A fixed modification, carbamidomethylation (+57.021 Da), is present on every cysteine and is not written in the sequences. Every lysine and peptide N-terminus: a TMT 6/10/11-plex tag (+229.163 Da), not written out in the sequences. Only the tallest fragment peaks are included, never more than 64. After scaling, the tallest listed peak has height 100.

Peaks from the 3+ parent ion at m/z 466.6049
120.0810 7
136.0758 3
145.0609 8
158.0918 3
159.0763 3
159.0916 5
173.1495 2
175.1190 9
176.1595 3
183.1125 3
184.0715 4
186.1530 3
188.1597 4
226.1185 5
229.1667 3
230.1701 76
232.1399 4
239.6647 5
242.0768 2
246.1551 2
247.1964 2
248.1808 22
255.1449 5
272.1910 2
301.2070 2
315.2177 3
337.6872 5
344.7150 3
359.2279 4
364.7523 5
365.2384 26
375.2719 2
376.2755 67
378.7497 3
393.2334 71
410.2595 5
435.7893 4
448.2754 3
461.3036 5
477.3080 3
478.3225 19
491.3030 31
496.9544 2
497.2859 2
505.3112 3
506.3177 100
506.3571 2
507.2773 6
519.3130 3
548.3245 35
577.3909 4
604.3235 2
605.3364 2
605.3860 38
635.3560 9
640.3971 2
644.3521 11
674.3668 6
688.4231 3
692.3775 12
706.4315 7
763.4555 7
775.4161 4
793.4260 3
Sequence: YIVTGSGDK, probability 99%
Monoisotopic mass: 1396.7968 Da
Error: -2.8 ppm
Explained intensity: 76%
Observed mass: 1396.793 Da
Labelled peaks: 136.0758 is imm(Y) | 145.0609 is internal GS | 159.0763 is internal TG | 230.1701 is intact tag | 246.1551 is y2++ | 337.6872 is y5-H2O++ | 365.2384 is a1 | 376.2755 is y1 | 393.2334 is b1 | 478.3225 is a2 | 491.3030 is y2 | 506.3177 is b2 | 548.3245 is y3 | 577.3909 is a3 | 605.3860 is b3 | 635.3560 is y4 | 674.3668 is y5-H2O | 688.4231 is b4-H2O | 692.3775 is y5 | 706.4315 is b4 | 763.4555 is b5 | 775.4161 is y6-H2O | 793.4260 is y6

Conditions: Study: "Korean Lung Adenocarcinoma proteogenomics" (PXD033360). Derived from Homo sapiens. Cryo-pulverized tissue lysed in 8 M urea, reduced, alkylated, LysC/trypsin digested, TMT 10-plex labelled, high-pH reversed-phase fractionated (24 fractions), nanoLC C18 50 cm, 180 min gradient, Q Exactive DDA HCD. Digest: trypsin. Acquisition: HCD on Q Exactive.